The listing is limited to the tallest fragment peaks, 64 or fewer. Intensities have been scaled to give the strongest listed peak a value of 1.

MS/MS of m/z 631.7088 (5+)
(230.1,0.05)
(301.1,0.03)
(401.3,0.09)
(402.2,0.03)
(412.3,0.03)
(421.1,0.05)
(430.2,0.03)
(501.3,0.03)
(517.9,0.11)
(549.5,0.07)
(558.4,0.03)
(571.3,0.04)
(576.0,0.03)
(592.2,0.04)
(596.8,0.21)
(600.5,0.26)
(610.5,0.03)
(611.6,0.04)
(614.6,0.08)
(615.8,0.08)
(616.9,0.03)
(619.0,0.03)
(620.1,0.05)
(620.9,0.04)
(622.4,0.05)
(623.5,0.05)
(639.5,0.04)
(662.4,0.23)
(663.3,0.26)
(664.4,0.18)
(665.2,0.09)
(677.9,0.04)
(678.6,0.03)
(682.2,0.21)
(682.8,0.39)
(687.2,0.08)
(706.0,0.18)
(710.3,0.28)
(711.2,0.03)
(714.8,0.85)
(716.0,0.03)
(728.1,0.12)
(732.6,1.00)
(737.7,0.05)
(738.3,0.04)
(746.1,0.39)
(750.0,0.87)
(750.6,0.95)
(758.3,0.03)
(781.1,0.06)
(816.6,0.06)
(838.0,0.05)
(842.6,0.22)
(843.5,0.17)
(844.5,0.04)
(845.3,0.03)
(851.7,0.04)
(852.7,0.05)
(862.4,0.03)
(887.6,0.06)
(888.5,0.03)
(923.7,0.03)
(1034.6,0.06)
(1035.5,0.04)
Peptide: SAAAEAKPEANGAAAAAAATEAKPAEDEKEGEK (prob. 90%)
Elemental formula: C130H212N38O53; Theoretical neutral mass: 3153.5062 Da; Mass error: +0.5 ppm; Explained intensity: 15%; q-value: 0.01; Source protein: RCC1-like domain-containing protein (CHLRE_12g498450v5, A8JGJ7); Location: 555-587; Precursor neutral mass: 3153.508 Da; Order not fixed by the main ion series: S1-A3, K7-N11, G12-A13, A17-P24, A25-K33
Peak annotations: 230.1 (b3) | 301.1 (b4) | 412.3 (b5-H2O) | 430.2 (b5) | 501.3 (b6) | 517.9 (y9++) | 615.8 (y18+++) | 663.3 (y20+++) | 682.8 (b16-H2O++ or b16-NH3++) | 706.0 (y22+++) | 887.6 (y17++) | 1034.6 (y9) | 1035.5 (y9 13C)

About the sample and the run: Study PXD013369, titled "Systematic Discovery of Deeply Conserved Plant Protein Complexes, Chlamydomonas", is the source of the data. The sample analysed here came from Chlamydomonas reinhardtii. Sample conditions: run type: fraction series; strain: UTEX 2337 (cell wall-less); material: whole cells; extract: nuclear extract (CelLytic PN kit); method: size exclusion fractionation (BioSep-SEC-s4000), Orbitrap Fusion; fraction: 27. Digestion of the proteins employed trypsin. The fragment scans are low resolution (about ±0.5 m/z).